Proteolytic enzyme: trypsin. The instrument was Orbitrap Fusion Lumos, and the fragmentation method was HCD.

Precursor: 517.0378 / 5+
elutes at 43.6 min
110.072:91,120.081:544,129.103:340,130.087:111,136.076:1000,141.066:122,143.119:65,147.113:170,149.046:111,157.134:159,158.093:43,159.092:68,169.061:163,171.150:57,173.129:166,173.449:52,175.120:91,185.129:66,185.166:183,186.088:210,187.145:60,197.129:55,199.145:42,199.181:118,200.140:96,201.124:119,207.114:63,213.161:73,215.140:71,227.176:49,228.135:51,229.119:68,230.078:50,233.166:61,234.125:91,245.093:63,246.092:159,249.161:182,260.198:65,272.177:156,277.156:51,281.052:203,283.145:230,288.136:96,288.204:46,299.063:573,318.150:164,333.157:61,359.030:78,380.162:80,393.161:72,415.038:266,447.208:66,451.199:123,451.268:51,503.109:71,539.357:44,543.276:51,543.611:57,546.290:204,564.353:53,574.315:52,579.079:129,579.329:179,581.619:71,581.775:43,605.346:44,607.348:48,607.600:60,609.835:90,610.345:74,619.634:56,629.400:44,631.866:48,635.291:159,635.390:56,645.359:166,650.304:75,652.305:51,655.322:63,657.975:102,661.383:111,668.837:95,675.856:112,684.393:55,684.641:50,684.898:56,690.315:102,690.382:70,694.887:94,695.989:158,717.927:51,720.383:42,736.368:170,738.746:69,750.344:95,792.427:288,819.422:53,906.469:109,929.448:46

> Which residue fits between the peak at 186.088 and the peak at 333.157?
A gap of 147.069 fits phenylalanine (F), residue mass 147.068.

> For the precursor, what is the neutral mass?
A neutral mass of 2580.153 Da follows from (m/z − 1.00728) × 5.

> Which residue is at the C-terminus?
K = lysine.

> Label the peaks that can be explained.
136.076 -> Y immonium; 120.081 -> F immonium; 129.103 -> y1-18; 186.088 -> b2; 147.113 -> y1; 318.150 -> y5^2; 169.061 -> b2-17; 635.291 -> y5; 695.989 -> y17^3; 130.087 -> y1-17; 657.975 -> y16^3; 750.344 -> y18^3; 110.072 -> H immonium; 650.304 -> y10^2; 581.619 -> y14^3; 333.157 -> b3; 543.611 -> y13^3+i; 619.634 -> y15^3; 543.276 -> y13^3; 158.093 -> a2; 581.775 -> y9^2

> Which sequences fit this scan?
ANFYNDNDSLKHYLNHPMMEK
Confidence in the match: 99%
Alternative assignments: nothing close

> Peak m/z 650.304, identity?
Identity of m/z 650.304: y10^2 - the last 10 residues (HYLNHPMMEK), charge 2+.

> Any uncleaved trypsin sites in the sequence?
The missed-cleavage count is 1, with no cut after K11.

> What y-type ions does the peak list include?
y1, y5, y9, y10, y13, y14, y15, y16, y17 and y18.

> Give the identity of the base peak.
Ion: Y immonium. m/z: 136.076. Corresponds to the immonium ion of tyrosine.